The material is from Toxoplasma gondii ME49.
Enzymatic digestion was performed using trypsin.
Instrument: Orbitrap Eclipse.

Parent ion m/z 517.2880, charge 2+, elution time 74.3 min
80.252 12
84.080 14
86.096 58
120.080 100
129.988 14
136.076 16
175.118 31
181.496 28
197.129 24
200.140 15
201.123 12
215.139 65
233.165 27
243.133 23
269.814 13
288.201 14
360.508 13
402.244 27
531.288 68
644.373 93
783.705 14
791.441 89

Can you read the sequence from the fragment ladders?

The neutral mass of the precursor (m/z 517.2880, 2+) is 1032.561 Da.

y series (read from the C-terminus; start 19.018, water plus a proton):
y1 175.118: +156.100 = R
y2 288.201: +113.083 = L/I
y3 402.244: +114.043 = N
y4 531.288: +129.044 = E
y5 644.373: +113.085 = L/I
y6 791.441: +147.068 = F
Mass difference, last y ion to MH+: 242.13 = maybe E + L/I, or K + N; order not shown

Putting the steps together: [gap 242.13]FLENLR. This is not a full sequence. I and L are not distinguished.

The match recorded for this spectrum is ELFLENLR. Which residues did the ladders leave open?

The gap of 242.13 is EL, calculated 242.127.
Its calculated mass is 1032.560 Da, and the precursor gives 1032.561.

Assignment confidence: 0.99
Fragment matches: {"y(1)": 175.118, "y(2)": 288.201, "y(3)": 402.244, "y(4)": 531.288, "y(5)": 644.373, "y(6)": 791.441, "b(2)": 243.133, "a(2)": 215.139, "imm. L/I": 86.096, "imm. F": 120.080}